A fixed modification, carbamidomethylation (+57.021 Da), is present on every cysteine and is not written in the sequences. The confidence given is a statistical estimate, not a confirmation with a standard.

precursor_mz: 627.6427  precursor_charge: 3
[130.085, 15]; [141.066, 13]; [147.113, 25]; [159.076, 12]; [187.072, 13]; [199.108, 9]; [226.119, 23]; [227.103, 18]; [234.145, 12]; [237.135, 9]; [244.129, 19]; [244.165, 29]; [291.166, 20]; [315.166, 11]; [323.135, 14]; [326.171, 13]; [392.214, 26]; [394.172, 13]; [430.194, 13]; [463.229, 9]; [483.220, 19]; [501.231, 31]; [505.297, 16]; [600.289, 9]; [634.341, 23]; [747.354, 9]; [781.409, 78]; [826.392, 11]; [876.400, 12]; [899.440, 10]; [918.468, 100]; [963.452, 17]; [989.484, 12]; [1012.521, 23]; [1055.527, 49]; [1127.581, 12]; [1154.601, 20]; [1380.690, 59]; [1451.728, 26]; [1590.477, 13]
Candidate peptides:
#1 ADDKAPEVHHFEITGSK | 99%
Modifications: none | Monoisotopic mass: 1879.9064 Da | Intensity explained: 80% | Backbone bonds with an ion: 13 of 16 | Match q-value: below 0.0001 | Neutral mass: 1879.906 Da | Stretches of unproven order: A1-D2, D3-K4, P6-E7
Fragment ions:
130.085: y1-NH3+
147.113: y1+
159.076: a2+
187.072: b2+
199.108: internal PE-CO
227.103: internal PE
234.145: y2+
237.135: internal VH
244.129: internal DK
291.166: y3+
315.166: internal DKA
326.171: internal PEV
392.214: y4+
430.194: b4+
463.229: internal PEVH
483.220: b5-H2O+
501.231: b5+
505.297: y5+
600.289: internal PEVHH
634.341: y6+
747.354: internal PEVHHF
781.409: y7+
826.392: b8+
918.468: y8+
963.452: b9+
1055.527: y9+
1154.601: y10+
1380.690: y12+
1451.728: y13+

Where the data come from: Sampled organism(s): Schistosoma mansoni. Experimental condition: material: esophageal fragment; time: adult, 45 days after mouse infection. For digestion, trypsin was used.